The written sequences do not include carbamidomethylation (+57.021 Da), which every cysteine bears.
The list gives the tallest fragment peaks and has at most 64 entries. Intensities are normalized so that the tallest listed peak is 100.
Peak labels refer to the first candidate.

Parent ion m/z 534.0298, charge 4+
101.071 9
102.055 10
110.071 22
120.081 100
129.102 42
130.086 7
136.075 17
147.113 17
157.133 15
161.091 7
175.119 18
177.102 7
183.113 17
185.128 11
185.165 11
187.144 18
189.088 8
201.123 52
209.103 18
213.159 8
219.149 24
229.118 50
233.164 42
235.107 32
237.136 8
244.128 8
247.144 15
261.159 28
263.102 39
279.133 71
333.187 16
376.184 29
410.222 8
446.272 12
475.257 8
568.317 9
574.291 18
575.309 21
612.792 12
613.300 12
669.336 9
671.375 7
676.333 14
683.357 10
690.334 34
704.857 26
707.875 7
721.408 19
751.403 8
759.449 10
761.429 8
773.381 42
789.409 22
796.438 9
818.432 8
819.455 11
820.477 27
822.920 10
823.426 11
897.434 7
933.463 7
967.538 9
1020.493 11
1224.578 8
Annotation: y1 +R 175.12 | y3 +TG 333.19 | y4 +L 446.27 | y5 +E 575.31 | y6 +D 690.33 | y7 +K 818.43 | y8 +D 933.46 | y9 +S 1020.49 | y11 +GF 1224.58 | y11^2 612.79 | y12^2 +I 669.34 | y13^2 +A 704.86 | y14^2 +H 773.38 | y15^2 +V 822.92 | b2 +ID 229.12 | b3 +F 376.18 | b7 796.44 | a2 201.12 | int(AI-CO) 157.13 | int(AI) 185.13 | int(LV-CO) 185.17 | int(HA) 209.10 | int(LV) 213.16 | int(FL-CO) 233.16 | int(FS) 235.11 | int(VH) 237.14 | int(DK) 244.13 | int(FL) 261.16 | int(DF) 263.10 | int(DFLV) 475.26 | imm E 102.06 | imm H 110.07 | imm F 120.08 | y11^2 13C 613.30 | y15^2 13C 823.43
Top hit: IDFLVHAIGFSDKDELTGR (confidence 99%)
Mods: none
Elemental formula: C96H149N25O30
Precursor mass error: -0.1 ppm
Explained intensity: 63%
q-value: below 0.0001
Precursor neutral mass: 2132.090 Da
Order not fixed by the main ion series: I1-D2, G9-F10, T17-G18

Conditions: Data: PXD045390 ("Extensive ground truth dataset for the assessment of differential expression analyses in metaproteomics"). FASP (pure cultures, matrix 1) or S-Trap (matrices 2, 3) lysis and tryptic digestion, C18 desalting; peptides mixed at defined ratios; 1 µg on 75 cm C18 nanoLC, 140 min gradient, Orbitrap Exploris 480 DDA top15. Proteins were proteolysed with trypsin. Acquisition: HCD on Orbitrap Exploris 480.